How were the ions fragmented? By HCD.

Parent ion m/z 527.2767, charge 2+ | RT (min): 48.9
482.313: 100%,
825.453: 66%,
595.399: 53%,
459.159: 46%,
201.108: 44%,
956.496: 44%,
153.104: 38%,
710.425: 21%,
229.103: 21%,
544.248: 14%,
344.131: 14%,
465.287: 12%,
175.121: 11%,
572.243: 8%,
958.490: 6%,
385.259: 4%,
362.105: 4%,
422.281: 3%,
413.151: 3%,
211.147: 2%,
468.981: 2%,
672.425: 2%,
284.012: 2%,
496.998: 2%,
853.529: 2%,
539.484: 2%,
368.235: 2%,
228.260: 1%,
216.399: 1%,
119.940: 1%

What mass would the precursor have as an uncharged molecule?
The value is 1052.539 Da, the product of (m/z − 1.00728) and 2.

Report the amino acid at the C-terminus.
The residue is arginine (R).

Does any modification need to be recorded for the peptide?
No modification to report.

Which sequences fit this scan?
PMDDIPPLR [confident, 99%]

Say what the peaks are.
175.121  y1
201.108  a2
211.147  IP internal
229.103  b2
344.131  b3
362.105  MDD internal
368.235  y3-NH3
385.259  y3
459.159  b4
465.287  y4-NH3
482.313  y4
544.248  a5
572.243  b5
595.399  y5
710.425  y6
825.453  y7
956.496  y8

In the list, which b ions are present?
b2, b3, b4 and b5.

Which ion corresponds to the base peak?
m/z 482.313 is identified as y4, representing the last 4 residues (PPLR), charge 1+.